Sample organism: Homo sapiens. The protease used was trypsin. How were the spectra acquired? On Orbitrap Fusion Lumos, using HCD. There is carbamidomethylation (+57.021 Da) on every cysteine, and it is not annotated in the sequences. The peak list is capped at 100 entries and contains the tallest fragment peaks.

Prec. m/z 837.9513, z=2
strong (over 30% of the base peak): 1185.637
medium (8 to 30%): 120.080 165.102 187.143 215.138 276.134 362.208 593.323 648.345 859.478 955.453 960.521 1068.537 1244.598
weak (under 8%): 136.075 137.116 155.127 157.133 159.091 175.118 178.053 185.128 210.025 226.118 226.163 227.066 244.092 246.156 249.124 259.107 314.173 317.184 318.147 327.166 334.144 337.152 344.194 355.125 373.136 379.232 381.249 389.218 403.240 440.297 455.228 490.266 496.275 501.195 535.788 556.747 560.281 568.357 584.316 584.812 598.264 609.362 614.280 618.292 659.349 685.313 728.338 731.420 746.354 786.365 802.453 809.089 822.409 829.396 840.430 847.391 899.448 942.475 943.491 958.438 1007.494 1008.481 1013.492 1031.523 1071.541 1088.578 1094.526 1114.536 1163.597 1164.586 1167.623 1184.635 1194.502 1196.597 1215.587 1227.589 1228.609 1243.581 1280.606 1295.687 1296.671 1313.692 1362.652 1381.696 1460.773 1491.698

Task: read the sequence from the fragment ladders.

A neutral mass of 1673.888 Da follows from the precursor at m/z 837.9513 with charge 2+.

Beginning at water plus a proton (19.018), read the y ions from the C-terminus:
y1 155.127: +136.109 = K(+8.01)
y2 226.163: +71.036 = A
y4 440.297: +214.134 = a gap that could be L/I + T
y5 568.357: +128.060 = Q
y6 731.420: +163.063 = Y
y7 802.453: +71.033 = A
y8 859.478: +57.025 = G
y9 960.521: +101.043 = T
y10 1088.578: +128.057 = Q
y11 1185.637: +97.059 = P
y12 1313.692: +128.055 = Q
y13 1460.773: +147.081 = F
MH+ minus the last y ion: 214.12 = a gap that could be L/I + T

Stepping through the b ions from the N-terminus, beginning from a proton (1.007):
b2 215.138: +214.131 = a gap that could be L/I + T
b3 362.208: +147.070 = F
b4 490.266: +128.058 = Q

Combined: [214.131]FQPQTGAYQ[214.134]AK[Label:13C(6)15N(2)]. These steps give only the mass of each gap.

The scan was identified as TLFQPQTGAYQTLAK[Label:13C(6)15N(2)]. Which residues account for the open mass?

The gap of 214.131 is TL, calculated 214.132.
The gap of 214.134 is TL, calculated 214.132.
Peptide mass: 1673.887 Da (calculated).

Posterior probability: 0.99
Labelled peaks: 155.127 = y1 +K[Label:13C(6)15N(2)], 226.163 = y2 +A, 440.297 = y4 +TL, 568.357 = y5 +Q, 731.420 = y6 +Y, 802.453 = y7 +A, 859.478 = y8 +G, 960.521 = y9 +T, 1088.578 = y10 +Q, 1185.637 = y11 +P, 593.323 = y11++, 1313.692 = y12 +Q, 1460.773 = y13 +F, 215.138 = b2 +TL, 362.208 = b3 +F, 490.266 = b4 +Q, 137.116 = y1-H2O, 943.491 = y9-NH3, 1071.541 = y10-NH3, 535.788 = y10-H2O++, 1167.623 = y11-H2O, 584.316 = y11-H2O++, 584.812 = y11-NH3++, 1295.687 = y12-H2O, 1296.671 = y12-NH3, 648.345 = y12-H2O++, 344.194 = b3-H2O, 187.143 = a2, 157.133 = int(LA-CO), 185.128 = int(LA), 226.118 = int(QP), 276.134 = int(FQ), 327.166 = int(PQT), 389.218 = int(LFQ), 455.228 = int(QPQT), 618.292 = int(PQTGAY), 120.080 = imm F, 136.075 = imm Y